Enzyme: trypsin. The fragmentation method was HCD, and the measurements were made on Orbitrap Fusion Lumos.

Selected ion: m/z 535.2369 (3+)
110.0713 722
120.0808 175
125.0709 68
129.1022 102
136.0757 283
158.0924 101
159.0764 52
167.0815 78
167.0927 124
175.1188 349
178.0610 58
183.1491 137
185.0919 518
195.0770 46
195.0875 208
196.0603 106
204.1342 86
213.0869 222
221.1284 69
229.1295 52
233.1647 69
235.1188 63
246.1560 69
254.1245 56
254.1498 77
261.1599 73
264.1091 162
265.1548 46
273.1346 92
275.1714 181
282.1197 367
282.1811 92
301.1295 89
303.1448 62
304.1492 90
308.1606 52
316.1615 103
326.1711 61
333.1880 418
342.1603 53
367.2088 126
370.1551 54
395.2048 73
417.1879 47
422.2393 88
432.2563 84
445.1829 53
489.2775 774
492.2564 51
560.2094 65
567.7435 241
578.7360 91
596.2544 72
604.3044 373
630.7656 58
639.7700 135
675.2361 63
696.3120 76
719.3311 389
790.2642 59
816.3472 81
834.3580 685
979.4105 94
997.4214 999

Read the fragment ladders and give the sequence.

The precursor is at m/z 535.2369, its charge is 3+, and its neutral mass is 1602.689 Da.

From the C-terminus, the y series, with water plus one proton (19.018) as its origin:
y1 175.1188: +156.1010 = R
y2 246.1560: +71.0372 = A
y3 333.1880: +87.0320 = S
y4 432.2563: +99.0683 = V
y5 489.2775: +57.0212 = G
y6 604.3044: +115.0269 = D
y7 719.3311: +115.0267 = D
y8 834.3580: +115.0269 = D
y9 997.4214: +163.0634 = Y
Gap between the last y ion and the whole peptide (MH+): 606.27 = an open gap

In the b series, reading runs from the N-terminus and begins at a proton (1.007):
b2 213.0869: +212.0796 = a gap (could be D + P, in either order)
b3 326.1711: +113.0842 = L/I

Across the two ladders, b 326.1711 to the complement of y 997.4214: 281.11 = an open gap

What the steps support is <212.0796>L<281.11>YDDDGVSAR; they leave the rest open. L = Leu or Ile.

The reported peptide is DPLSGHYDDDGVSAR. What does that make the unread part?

212.0796: DP, 212.080 by calculation
281.11: SGH, 281.112 by calculation
Its calculated mass is 1602.691 Da, and the precursor gives 1602.689.

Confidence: 99%
Peak assignments:
m/z 175.1188: y1 +R
m/z 246.1560: y2 +A
m/z 333.1880: y3 +S
m/z 432.2563: y4 +V
m/z 489.2775: y5 +G
m/z 604.3044: y6 +D
m/z 719.3311: y7 +D
m/z 834.3580: y8 +D
m/z 997.4214: y9 +Y
m/z 567.7435: y10²⁺ +H
m/z 596.2544: y11²⁺ +G
m/z 639.7700: y12²⁺ +S
m/z 696.3120: y13²⁺ +L
m/z 213.0869: b2 +DP
m/z 326.1711: b3 +L
m/z 158.0924: y1-NH3
m/z 229.1295: y2-NH3
m/z 316.1615: y3-NH3
m/z 816.3472: y8-H2O
m/z 979.4105: y9-H2O
m/z 630.7656: y12-H2O²⁺
m/z 195.0770: b2-H2O
m/z 308.1606: b3-H2O
m/z 185.0919: a2
m/z 159.0764: int SA
m/z 167.0927: int GH-CO
m/z 195.0875: int GH
m/z 264.1091: int SGH-H2O
m/z 273.1346: int HY-CO
m/z 282.1197: int SGH
m/z 301.1295: int HY
m/z 395.2048: int LSGH
m/z 445.1829: int SGHY
m/z 492.2564: int PLSGH
m/z 110.0713: imm H
m/z 136.0757: imm Y